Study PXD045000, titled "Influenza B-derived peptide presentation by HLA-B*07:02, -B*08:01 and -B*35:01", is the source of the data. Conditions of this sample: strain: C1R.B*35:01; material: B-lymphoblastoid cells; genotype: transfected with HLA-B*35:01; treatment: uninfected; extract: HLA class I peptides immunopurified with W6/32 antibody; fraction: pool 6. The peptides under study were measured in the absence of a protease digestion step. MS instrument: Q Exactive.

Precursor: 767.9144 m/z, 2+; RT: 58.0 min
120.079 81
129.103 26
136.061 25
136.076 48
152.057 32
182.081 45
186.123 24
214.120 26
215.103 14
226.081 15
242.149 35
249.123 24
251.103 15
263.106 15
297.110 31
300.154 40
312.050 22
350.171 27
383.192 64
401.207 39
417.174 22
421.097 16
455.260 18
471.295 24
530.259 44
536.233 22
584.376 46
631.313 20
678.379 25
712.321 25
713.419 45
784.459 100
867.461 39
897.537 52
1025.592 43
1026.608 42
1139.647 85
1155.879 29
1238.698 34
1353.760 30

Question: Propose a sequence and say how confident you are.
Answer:
1. KTQLIEALQNVDY 99%

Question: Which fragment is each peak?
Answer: Imm-Y = 136.076, y1 = 182.081, NV-CO internal = 186.123, NV internal = 214.120, VD internal = 215.103, QL internal = 242.149, y2 = 297.110, LQNV internal = 455.260, b4 = 471.295, b5 = 584.376, b6 = 713.419, b7 = 784.459, b8 = 897.537, b9 = 1025.592, b10 = 1139.647, b11 = 1238.698, b12 = 1353.760

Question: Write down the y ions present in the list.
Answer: y1 and y2.

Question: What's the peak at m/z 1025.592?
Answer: m/z 1025.592 = b9; the first 9 residues (KTQLIEALQ), charge 1+.